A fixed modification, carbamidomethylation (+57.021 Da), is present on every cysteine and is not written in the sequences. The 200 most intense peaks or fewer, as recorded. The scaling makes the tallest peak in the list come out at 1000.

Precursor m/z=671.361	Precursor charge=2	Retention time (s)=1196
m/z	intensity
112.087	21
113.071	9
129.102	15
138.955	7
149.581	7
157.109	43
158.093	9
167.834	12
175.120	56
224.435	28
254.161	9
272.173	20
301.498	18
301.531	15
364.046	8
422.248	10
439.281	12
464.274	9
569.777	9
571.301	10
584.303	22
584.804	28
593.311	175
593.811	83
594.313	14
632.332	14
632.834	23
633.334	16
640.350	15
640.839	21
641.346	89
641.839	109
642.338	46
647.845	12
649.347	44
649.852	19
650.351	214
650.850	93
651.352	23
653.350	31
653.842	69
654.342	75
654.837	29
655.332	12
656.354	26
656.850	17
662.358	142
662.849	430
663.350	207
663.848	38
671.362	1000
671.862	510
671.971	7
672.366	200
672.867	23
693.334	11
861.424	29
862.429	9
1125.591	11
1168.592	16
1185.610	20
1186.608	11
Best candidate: RPARPAWTGSSR (prob. 0.90)
Modified residues: none | Theoretical neutral mass: 1340.7062 Da | Matched intensity: 72% | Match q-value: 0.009 | Source protein: ATP-dependent zinc metalloprotease FtsH (ftsH, A0ABY6I9C2) | Protein's organism: Streptomyces peucetius | Residues whose order the peaks leave open: A3-R4, P5-A6, W7-S11
Assigned peaks:
- y1, 175.12
- y6, 693.33
- y8, 861.42
- y11, 1185.61
- y11^2, 593.31
- b2, 254.16
- b11^2, 584.30
- y1-18, 157.11
- y1-17, 158.09
- y11-17, 1168.59
- y11-17^2, 584.80
- b4-17, 464.27
- prec-18^2, 662.36
- prec-17^2, 662.85
- prec^2, 671.36
- imm. R-17, 112.09
- y11^2 iso1, 593.81
- y11^2 iso2, 594.31
- prec-17^2 iso1, 663.35
- prec-17^2 iso2, 663.85
- prec^2 iso1, 671.86
- prec^2 iso2, 672.37
- prec^2 iso3, 672.87
- y8 iso1, 862.43
- y11 iso1, 1186.61

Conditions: Sample: Streptomyces peucetius subsp. caesius. Peptides were generated by digestion with trypsin. The measurements used Q Exactive HF as the mass spectrometer and HCD for fragmentation.